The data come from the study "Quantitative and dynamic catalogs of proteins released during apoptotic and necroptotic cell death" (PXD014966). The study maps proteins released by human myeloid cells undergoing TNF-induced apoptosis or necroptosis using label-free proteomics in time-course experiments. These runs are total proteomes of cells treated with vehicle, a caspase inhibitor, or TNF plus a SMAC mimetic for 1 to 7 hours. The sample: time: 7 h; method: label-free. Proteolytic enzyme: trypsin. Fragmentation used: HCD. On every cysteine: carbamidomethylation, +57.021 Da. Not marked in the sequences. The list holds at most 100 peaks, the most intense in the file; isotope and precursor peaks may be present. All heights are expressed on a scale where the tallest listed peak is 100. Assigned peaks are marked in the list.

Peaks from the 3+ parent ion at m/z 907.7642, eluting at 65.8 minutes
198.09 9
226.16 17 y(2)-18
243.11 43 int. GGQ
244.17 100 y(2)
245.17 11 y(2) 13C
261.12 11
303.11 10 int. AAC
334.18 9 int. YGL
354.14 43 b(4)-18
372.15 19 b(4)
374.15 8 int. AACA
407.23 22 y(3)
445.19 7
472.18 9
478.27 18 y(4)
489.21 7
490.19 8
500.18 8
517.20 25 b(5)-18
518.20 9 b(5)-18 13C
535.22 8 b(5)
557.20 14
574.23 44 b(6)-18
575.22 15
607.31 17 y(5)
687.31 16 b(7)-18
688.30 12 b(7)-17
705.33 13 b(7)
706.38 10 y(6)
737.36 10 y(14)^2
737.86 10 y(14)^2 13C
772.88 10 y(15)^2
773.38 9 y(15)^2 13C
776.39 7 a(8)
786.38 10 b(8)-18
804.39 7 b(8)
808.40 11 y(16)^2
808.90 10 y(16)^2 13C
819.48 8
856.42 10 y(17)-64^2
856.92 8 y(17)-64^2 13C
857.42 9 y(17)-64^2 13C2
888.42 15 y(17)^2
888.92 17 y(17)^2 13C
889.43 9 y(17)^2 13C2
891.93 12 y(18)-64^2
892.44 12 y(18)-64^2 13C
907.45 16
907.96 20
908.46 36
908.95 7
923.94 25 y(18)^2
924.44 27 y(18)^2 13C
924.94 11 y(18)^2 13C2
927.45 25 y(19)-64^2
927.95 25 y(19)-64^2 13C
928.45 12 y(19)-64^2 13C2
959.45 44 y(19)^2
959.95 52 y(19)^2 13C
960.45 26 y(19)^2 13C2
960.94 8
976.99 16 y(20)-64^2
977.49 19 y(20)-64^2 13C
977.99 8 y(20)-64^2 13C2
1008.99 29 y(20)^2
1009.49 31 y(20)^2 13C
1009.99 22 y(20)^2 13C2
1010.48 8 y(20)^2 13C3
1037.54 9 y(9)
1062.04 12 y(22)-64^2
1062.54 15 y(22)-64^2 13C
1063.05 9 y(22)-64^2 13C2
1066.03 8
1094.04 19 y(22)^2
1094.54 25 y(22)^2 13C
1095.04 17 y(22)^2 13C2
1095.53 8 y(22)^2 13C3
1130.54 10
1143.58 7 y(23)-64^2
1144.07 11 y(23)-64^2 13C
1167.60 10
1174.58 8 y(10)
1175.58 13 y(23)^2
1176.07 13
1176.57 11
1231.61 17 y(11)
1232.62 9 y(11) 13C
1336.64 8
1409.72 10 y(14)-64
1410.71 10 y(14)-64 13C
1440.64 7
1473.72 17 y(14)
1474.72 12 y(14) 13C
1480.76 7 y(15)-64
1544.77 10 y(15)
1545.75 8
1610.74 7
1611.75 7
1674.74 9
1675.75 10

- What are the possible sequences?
  EGGQYGLVAACAAGGQGHAM(ox)IVEAYPK 0.99

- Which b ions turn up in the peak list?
  b4, b5, b7 and b8.

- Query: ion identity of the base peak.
  The identity of the m/z 244.17 peak is y(2): the last 2 residues (PK), charge 1+.